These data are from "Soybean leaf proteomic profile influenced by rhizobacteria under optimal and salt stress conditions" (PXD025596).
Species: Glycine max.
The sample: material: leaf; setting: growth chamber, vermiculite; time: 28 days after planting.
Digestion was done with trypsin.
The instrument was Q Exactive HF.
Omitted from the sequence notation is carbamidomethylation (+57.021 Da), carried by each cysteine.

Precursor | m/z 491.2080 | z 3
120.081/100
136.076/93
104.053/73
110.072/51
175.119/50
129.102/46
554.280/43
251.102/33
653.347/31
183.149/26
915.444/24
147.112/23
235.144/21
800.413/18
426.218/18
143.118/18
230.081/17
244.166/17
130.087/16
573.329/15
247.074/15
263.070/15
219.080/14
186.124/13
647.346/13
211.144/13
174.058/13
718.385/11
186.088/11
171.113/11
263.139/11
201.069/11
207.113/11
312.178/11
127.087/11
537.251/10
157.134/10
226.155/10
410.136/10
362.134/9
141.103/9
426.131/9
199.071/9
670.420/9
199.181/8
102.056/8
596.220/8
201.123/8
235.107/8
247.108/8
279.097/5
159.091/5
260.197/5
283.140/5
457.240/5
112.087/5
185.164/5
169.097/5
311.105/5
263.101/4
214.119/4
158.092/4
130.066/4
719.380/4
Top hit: M[+15.9949]DYMDFVQNHR
Reliability: 0.65
Runners-up: MDYM[+15.9949]DFVQNHR (0.30)
Localization is not certain.
Observed mass: 1470.602 Da
Ion assignments under the best match: 104.053 imm(M), 110.072 imm(H), 112.087 imm(R-NH3), 120.081 imm(F), 136.076 imm(Y), 158.092 y1-NH3, 175.119 y1, 199.071 b2-CH4SO, 219.080 internal-MD-CO, 235.107 internal-DF-CO, 247.074 internal-MD, 251.102 internal-DY-CO, 263.070 b2, 263.101 internal-DF, 279.097 internal-DY, 312.178 y2, 362.134 b3-CH4SO, 410.136 internal-DYM, 426.131 b3, 426.218 y3, 537.251 y4-NH3, 554.280 y4, 653.347 y5, 800.413 y6, 915.444 y7